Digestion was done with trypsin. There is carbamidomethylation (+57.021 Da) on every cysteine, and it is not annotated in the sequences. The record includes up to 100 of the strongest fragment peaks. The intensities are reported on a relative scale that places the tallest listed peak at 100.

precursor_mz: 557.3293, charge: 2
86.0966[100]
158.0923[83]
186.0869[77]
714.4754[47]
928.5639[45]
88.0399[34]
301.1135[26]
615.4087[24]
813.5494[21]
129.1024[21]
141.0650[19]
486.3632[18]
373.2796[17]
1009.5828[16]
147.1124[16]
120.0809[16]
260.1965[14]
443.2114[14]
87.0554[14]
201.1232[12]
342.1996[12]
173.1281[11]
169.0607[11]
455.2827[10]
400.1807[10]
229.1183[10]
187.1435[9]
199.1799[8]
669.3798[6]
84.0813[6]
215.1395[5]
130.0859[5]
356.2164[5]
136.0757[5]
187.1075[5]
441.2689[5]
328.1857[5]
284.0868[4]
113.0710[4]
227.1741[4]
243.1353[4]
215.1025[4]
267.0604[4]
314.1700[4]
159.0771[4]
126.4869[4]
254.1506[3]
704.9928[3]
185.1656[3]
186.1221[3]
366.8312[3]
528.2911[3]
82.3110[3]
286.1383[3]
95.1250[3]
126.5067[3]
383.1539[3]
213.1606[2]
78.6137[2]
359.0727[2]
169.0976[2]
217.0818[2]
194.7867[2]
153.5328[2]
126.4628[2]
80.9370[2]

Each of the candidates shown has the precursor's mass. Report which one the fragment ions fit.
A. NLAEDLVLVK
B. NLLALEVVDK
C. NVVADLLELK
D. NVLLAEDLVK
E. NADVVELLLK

Best fit: E
Matching the b and y ions to the spectrum gives 1 for A, 1 for B, 3 for C, 1 for D and 11 for E.

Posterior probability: 99%
Assigned peaks: 86.0966 -> imm(L/I); 158.0923 -> a2; 186.0869 -> b2; 714.4754 -> y6; 928.5639 -> y8; 88.0399 -> imm(D); 301.1135 -> b3; 615.4087 -> y5; 813.5494 -> y7; 129.1024 -> y1-H2O; 486.3632 -> y4; 373.2796 -> y3; 147.1124 -> y1; 260.1965 -> y2; 443.2114 -> int. DVVE; 87.0554 -> a1; 201.1232 -> int. VE-CO; 342.1996 -> int. VEL; 169.0607 -> b2-NH3; 455.2827 -> int. VELL; 400.1807 -> b4; 229.1183 -> int. VE; 199.1799 -> int. LL-CO; 84.0813 -> imm(K-NH3); 215.1395 -> int. EL-CO; 130.0859 -> y1-NH3; 356.2164 -> int. ELL; 187.1075 -> int. DV-CO; 441.2689 -> int. VVEL; 328.1857 -> int. VVE; 284.0868 -> b3-NH3; 227.1741 -> int. LL; 243.1353 -> int. EL; 215.1025 -> int. DV; 314.1700 -> int. DVV; 286.1383 -> int. ADV; 383.1539 -> b4-NH3